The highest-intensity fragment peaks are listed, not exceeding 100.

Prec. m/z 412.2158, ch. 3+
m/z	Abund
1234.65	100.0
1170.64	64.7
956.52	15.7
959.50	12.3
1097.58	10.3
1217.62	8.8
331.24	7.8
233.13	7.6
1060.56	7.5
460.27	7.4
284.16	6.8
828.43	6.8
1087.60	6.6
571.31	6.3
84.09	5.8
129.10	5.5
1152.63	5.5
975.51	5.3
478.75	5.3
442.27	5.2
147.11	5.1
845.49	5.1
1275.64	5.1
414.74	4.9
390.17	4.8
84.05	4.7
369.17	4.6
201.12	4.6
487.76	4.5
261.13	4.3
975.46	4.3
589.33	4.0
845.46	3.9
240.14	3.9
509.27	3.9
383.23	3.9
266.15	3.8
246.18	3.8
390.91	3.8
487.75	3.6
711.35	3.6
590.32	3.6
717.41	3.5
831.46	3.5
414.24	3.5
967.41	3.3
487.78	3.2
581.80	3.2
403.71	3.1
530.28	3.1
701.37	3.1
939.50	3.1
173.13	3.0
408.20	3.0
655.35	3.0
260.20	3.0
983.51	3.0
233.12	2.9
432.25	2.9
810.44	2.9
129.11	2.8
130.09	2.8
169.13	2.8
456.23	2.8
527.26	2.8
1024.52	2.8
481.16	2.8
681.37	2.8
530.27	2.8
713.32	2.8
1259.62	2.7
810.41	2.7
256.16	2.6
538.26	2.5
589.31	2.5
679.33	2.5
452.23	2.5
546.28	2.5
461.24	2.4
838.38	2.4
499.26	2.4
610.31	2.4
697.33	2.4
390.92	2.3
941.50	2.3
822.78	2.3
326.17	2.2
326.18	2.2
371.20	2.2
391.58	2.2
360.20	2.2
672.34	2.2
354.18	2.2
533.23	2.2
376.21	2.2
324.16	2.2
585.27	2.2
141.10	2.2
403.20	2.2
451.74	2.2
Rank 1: M(ox)LEQKEEALK (secure)
Theoretical neutral mass: 1233.6275 Da | Precursor error: -1.6 ppm | Matched intensity: 20% | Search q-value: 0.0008 | Observed mass: 1233.626 Da | Residues whose order the peaks leave open: none
Fragment matches:
84.05  imm(E-H2O)
130.09  y1-NH3
147.11  y1
233.13  a2
260.20  y2
261.13  b2
331.24  y3
390.17  b3
414.24  y7-H2O++
442.27  y4-H2O
460.27  y4
487.76  y8++
571.31  y5-H2O
589.31  y5
717.41  y6
828.43  y7-NH3
845.46  y7
956.52  y8-H2O
975.46  b8
1087.60  y9

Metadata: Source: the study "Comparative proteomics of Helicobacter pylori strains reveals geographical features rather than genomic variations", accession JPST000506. Proteins were subjected to digestion with trypsin.